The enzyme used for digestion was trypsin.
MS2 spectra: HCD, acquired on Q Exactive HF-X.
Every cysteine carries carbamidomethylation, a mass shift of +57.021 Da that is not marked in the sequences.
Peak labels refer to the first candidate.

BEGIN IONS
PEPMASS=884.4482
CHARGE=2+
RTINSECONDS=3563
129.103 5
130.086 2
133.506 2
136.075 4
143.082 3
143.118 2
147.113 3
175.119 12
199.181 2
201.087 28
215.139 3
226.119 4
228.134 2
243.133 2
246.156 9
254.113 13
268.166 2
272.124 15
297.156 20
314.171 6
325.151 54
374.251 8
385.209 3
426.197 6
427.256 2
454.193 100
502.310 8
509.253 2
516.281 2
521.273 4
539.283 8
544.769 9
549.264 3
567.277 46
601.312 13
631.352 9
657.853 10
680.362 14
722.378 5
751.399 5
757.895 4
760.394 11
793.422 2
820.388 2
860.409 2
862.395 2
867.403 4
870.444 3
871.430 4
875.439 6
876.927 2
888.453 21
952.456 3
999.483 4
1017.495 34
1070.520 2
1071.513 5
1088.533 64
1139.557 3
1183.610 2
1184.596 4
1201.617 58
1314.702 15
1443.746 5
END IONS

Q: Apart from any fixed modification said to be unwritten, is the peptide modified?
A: Yes, it is modified: cyclisation to pyroglutamate on the N-terminus.

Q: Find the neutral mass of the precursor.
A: 1766.882 Da, calculated as (m/z − 1.00728) × 2.

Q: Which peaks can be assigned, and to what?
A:
  175.119 y(1) +R
  246.156 y(2) +A
  374.251 y(3) +K
  502.310 y(4) +Q
  631.352 y(5) +E
  760.394 y(6) +E
  888.453 y(7) +Q
  1017.495 y(8) +E
  509.253 y(8)^2+
  1088.533 y(9) +A
  544.769 y(9)^2+
  1201.617 y(10) +L
  601.312 y(10)^2+
  1314.702 y(11) +I
  657.853 y(11)^2+
  1443.746 y(12) +E
  722.378 y(12)^2+
  757.895 y(13)^2+ +A
  254.113 b(3) +(-17.03)-QAA
  325.151 b(4) +A
  454.193 b(5) +E
  567.277 b(6) +I
  680.362 b(7) +L
  751.399 b(8) +A
  870.444 y(7)-H2O
  871.430 y(7)-NH3
  999.483 y(8)-H2O
  1070.520 y(9)-H2O
  1071.513 y(9)-NH3
  1183.610 y(10)-H2O
  1184.596 y(10)-NH3
  549.264 b(6)-H2O
  226.119 a(3)
  297.156 a(4)
  426.197 a(5)
  539.283 a(6)
  875.439 parent-H2O^2+
  143.082 AA internal
  201.087 AE internal
  215.139 EI-CO internal
  243.133 EI internal
  272.124 AAE internal
  314.171 AEI internal
  385.209 AAEI internal
  427.256 AEIL internal

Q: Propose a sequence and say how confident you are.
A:
* (-17.03)-QAAAEILAEQEEQKAR (99%)

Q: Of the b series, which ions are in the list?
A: b3, b4, b5, b6, b7 and b8.

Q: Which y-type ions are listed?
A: y1, y2, y3, y4, y5, y6, y7, y8, y9, y10, y11, y12 and y13.

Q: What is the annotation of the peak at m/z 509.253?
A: The peak at m/z 509.253 is the ion y(8)^2+, which here means the last 8 residues (EQEEQKAR), charge 2+.

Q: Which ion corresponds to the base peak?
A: m/z 454.193 is b(5): the first 5 residues (QAAAE), charge 1+.